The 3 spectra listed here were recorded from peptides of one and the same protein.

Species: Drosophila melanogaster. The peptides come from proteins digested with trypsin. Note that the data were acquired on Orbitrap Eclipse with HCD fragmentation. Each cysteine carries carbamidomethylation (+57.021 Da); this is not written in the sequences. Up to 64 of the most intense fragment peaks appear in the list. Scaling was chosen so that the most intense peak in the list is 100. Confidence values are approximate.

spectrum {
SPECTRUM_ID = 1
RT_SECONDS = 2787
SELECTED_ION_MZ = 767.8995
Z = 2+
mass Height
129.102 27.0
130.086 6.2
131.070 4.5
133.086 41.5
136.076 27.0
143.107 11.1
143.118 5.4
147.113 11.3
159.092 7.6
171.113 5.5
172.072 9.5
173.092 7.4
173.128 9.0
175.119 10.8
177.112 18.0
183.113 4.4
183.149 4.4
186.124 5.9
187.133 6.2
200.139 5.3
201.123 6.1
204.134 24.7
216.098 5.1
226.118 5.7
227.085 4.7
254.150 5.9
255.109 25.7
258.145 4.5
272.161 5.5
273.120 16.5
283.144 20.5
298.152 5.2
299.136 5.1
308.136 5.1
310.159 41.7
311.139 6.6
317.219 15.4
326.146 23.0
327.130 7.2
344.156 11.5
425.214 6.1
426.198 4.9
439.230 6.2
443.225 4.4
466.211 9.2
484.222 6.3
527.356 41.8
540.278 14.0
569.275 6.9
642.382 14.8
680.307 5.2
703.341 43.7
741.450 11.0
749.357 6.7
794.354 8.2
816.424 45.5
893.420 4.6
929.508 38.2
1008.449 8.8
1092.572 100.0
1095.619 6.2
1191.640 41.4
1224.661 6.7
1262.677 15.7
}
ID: GNTAVYLLYTYTR
Confidence: confident, 99%
Runners-up: -
Peak annotations:
136.076: Imm-Y
143.118: int(AV-CO)
171.113: int(AV)
172.072: b2
173.092: int(TA)
175.119: y1
216.098: int(NT)
254.150: int(TAV-H2O)
255.109: b3-H2O
272.161: int(TAV)
273.120: b3
326.146: b4-H2O
327.130: b4-NH3
344.156: b4
425.214: b5-H2O
426.198: b5-NH3
439.230: y3
443.225: b5
540.278: y4
703.341: y5
816.424: y6
929.508: y7
1092.572: y8
1191.640: y9
1262.677: y10

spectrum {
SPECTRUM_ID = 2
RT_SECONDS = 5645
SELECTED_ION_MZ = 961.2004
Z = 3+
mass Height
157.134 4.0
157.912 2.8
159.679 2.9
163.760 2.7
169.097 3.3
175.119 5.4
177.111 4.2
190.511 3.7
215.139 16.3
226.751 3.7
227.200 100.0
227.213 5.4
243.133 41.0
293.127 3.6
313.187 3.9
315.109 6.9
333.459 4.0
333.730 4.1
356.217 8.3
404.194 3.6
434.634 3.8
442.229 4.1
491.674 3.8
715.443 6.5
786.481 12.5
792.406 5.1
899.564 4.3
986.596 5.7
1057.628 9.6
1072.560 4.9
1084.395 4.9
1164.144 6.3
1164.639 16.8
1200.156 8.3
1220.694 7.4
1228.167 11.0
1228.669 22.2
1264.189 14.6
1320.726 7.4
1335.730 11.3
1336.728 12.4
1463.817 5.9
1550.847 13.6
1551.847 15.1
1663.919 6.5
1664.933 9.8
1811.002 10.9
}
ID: LEIAGAGFVNVFLSKDYASLALSNLLR
Confidence: confident, 99%
Runners-up: -
Peak annotations:
175.119: y1
215.139: a2
243.133: b2
313.187: int(VNV)
356.217: b3
715.443: y6
786.481: y7
899.564: y8
986.596: y9
1057.628: y10
1164.144: y21^2
1164.639: y21^2 isotope
1220.694: y11
1228.167: y23^2
1228.669: y23^2 isotope
1335.730: y12
1336.728: y12 isotope
1463.817: y13
1550.847: y14
1551.847: y14 isotope
1663.919: y15
1664.933: y15 isotope
1811.002: y16

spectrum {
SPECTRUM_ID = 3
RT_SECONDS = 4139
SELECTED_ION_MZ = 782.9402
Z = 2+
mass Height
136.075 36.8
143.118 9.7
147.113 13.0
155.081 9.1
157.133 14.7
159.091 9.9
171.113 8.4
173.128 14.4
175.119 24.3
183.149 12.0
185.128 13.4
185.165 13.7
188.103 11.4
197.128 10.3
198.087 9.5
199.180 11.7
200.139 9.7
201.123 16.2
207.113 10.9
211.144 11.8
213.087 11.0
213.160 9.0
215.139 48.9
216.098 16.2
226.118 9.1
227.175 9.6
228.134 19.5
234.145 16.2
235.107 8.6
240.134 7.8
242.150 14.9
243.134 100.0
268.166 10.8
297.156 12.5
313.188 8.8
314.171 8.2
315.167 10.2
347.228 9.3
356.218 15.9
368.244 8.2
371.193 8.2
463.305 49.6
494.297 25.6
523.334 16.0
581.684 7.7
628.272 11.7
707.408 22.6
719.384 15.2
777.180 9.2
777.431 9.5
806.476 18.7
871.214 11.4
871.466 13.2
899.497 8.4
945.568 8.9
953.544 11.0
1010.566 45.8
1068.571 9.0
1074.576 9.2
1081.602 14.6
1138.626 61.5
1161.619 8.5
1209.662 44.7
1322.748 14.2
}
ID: LEIAGAGFVNVFLSK
Confidence: confident, 99%
Runners-up: -
Peak annotations:
147.113: y1
157.133: int(IA-CO)
173.128: int(LS-CO)
185.128: int(IA)
201.123: int(LS)
215.139: a2
234.145: y2
242.150: int(IAG)
243.134: b2
313.188: int(VNV)
314.171: int(EIA)
347.228: y3
356.218: b3
371.193: int(EIAG)
494.297: y4
707.408: y6
806.476: y7
953.544: y8
1010.566: y9
1081.602: y10
1138.626: y11
1209.662: y12
1322.748: y13

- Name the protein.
  Probable arginine--tRNA ligase, cytoplasmic (ArgRS, Q9VXN4).

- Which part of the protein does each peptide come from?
  LEIAGAGFVNVFLSK (159-173), LEIAGAGFVNVFLSKDYASLALSNLLR (159-185), GNTAVYLLYTYTR (534-546).

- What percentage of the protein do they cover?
  In residues: 40 of 665, or 6%.